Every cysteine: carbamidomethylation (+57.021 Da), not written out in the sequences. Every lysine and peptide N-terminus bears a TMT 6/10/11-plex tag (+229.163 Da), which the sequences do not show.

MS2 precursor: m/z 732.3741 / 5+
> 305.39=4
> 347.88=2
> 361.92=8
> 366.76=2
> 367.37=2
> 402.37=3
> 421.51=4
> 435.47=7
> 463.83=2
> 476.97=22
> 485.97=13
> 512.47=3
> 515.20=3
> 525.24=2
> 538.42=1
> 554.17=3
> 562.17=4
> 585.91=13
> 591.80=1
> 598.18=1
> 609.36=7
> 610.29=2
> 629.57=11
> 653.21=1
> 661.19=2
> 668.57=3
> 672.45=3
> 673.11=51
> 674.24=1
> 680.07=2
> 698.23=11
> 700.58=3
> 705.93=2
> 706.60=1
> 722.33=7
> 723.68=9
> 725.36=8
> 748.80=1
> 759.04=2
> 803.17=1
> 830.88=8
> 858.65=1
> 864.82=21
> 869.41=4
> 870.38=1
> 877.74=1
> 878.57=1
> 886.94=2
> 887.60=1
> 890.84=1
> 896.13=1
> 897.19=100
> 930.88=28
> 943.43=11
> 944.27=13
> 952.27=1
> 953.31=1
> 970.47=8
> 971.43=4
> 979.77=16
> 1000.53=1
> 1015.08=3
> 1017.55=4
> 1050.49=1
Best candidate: HLEIFTPPGGGHSAAAPEPAQPRPDAGGDFYLR
Confidence in the match: 90%
PTMs: only the fixed ones
Calculated mass: 3656.8327 Da
Bonds covered: 7 of 32
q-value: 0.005
From protein: Forkhead box protein K2 (Foxk2, Q3UCQ1)
Residues: 73-105
Neutral mass: 3656.834 Da
Order taken from the database: H1-E3, P7-G11, H12-A16, P17-E18, P19-R33
Peak identities:
mz,ion
897.19,y27^3
979.77,y29^3
485.97,b6^2
943.43,y17^2
629.57,y17^3
361.92,b4^2
830.88,y15^2
970.47,b6
609.36,b3
435.47,b5^2
722.33,b4
971.43,b6+i
869.41,b5
305.39,b3^2
668.57,b11^2
610.29,b3+i
870.38,b5+i

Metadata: Sample: Mus musculus. Proteolytic enzyme: trypsin. The method of fragmentation was CID. The fragment scans are low resolution (about ±0.5 m/z).